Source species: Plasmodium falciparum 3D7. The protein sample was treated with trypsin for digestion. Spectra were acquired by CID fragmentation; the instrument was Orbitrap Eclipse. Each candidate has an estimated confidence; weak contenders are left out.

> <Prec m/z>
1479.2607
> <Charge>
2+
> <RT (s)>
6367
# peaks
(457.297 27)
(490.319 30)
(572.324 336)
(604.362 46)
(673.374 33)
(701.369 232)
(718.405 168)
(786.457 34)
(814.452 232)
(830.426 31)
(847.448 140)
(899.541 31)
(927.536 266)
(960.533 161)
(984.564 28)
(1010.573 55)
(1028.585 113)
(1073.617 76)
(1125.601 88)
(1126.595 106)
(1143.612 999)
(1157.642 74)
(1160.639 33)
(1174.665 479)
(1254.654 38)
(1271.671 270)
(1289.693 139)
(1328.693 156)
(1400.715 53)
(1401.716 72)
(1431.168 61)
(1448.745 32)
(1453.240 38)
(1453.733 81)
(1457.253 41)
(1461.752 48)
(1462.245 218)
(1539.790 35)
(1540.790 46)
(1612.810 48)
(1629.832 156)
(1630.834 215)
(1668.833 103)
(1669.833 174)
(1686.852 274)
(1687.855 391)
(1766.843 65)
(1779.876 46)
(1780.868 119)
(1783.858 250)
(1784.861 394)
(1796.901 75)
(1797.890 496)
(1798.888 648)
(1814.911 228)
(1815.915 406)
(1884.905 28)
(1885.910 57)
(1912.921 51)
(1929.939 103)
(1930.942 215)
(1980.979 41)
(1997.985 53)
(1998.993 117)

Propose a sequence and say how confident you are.
[TMT6plex]-INDELLTDQGPNEDTLLENNNK[TMT6plex] [near certain, 99%]

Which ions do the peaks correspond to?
[(1143.61, "b(8)"), (1798.89, "y(14)-NH3 iso1"), (1797.89, "y(14)-NH3"), (1174.67, "y(8)"), (1815.92, "y(14) iso1"), (1784.86, "b(14) iso1"), (1687.86, "y(13) iso1"), (572.32, "b(3)"), (1686.85, "y(13)"), (1271.67, "b(9)"), (927.54, "b(6)"), (1783.86, "b(14)"), (814.45, "b(5)"), (701.37, "b(4)"), (1814.91, "y(14)"), (1930.94, "y(15) iso1"), (1630.83, "y(12) iso1"), (1669.83, "y(13)-NH3"), (718.41, "y(4)"), (960.53, "y(6)"), (1629.83, "y(12)"), (1328.69, "b(10)"), (847.45, "y(5)"), (1289.69, "y(9)"), (1998.99, "b(16) iso1"), (1028.59, "b(7)"), (1126.60, "b(8)-H2O iso1"), (1668.83, "b(13)"), (1929.94, "y(15)"), (1125.60, "b(8)-H2O"), (1073.62, "y(7)"), (1796.90, "y(14)-H2O"), (1157.64, "y(8)-NH3"), (1401.72, "y(10)-NH3"), (1766.84, "b(14)-NH3"), (1885.91, "b(15) iso1"), (1010.57, "b(7)-H2O"), (1400.72, "y(10)-H2O"), (1997.99, "b(16)"), (1912.92, "y(15)-NH3"), (1612.81, "y(12)-NH3"), (1540.79, "b(12) iso1"), (604.36, "y(3)"), (1980.98, "b(16)-NH3"), (1254.65, "b(9)-NH3"), (1539.79, "b(12)"), (786.46, "a(5)"), (673.37, "a(4)"), (830.43, "y(5)-NH3"), (899.54, "a(6)"), (490.32, "y(2)"), (1884.91, "b(15)"), (457.30, "b(2)")]

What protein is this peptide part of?
Rhoptry-associated membrane antigen (PF3D7_0707300, C0H4M0), residues 735 to 756.

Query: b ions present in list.
b2, b3, b4, b5, b6, b7, b8, b9, b10, b12, b13, b14, b15 and b16.